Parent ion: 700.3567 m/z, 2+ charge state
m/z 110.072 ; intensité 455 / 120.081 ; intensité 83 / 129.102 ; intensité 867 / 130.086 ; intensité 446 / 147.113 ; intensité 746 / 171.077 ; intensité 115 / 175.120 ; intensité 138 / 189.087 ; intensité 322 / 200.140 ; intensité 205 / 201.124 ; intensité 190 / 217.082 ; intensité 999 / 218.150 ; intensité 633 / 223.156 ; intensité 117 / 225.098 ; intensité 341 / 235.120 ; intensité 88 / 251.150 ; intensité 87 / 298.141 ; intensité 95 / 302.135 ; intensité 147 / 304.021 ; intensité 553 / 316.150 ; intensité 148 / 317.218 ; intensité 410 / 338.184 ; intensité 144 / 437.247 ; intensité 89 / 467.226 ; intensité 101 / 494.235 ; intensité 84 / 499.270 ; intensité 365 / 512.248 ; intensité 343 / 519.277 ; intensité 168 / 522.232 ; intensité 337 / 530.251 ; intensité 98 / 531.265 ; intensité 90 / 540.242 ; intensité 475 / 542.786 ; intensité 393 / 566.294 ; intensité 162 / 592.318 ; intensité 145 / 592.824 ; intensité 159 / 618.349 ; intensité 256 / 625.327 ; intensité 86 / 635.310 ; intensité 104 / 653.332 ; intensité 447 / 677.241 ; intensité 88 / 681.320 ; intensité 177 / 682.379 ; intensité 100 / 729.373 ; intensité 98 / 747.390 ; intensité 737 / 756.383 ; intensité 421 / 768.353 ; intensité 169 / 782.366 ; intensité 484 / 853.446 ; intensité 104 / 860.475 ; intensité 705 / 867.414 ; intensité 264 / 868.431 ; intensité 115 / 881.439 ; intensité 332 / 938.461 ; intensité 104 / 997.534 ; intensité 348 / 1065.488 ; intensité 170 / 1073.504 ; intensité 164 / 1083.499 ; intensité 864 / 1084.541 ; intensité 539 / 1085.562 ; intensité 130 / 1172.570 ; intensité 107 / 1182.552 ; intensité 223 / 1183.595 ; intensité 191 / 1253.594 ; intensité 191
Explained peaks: [(147.113, "y_1 +K"), (218.150, "y_2 +A"), (317.218, "y_3 +V"), (519.277, "y_5 +SD"), (618.349, "y_6 +V"), (747.390, "y_7 +E"), (860.475, "y_8 +I"), (997.534, "y_9 +H"), (499.270, "y_9++"), (542.786, "y_10++ +S"), (592.318, "y_11++ +V"), (217.082, "b_2 +SE"), (316.150, "b_3 +V"), (540.242, "b_5 +SH"), (653.332, "b_6 +I"), (782.366, "b_7 +E"), (881.439, "b_8 +V"), (1083.499, "b_10 +SD"), (1182.552, "b_11 +V"), (1253.594, "b_12 +A"), (129.102, "y_1-H2O"), (130.086, "y_1-NH3"), (200.140, "y_2-H2O"), (201.124, "y_2-NH3"), (729.373, "y_7-H2O"), (298.141, "b_3-H2O"), (522.232, "b_5-H2O"), (635.310, "b_6-H2O"), (1065.488, "b_10-H2O"), (189.087, "a_2"), (512.248, "a_5"), (625.327, "a_6"), (853.446, "a_8"), (223.156, "int(HI-CO)"), (225.098, "int(SH)"), (251.150, "int(HI)"), (302.135, "int(VSD)"), (338.184, "int(SHI)"), (467.226, "int(SHIE)"), (110.072, "imm. H"), (592.824, "y_11++ 13C")]
First choice: SEVSHIEVSDVAK - very high
Modified residues: none | Share of listed intensity explained: 77% | Cleavages seen: 10 of 12 | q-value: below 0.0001 | From protein: acylphosphatase (HCBAA847_0694, A0AAI8QGG3) | Position in protein: 73-85 | Stretches of unproven order: S1-E2, S9-D10

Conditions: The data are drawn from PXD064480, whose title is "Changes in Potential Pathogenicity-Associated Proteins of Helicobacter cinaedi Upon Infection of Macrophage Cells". Origin (species): Helicobacter cinaedi CCUG 18818 = ATCC BAA-847. The sample: strain: ATCC BAA-847. Protease used: trypsin. Spectrometer: Q Exactive HF.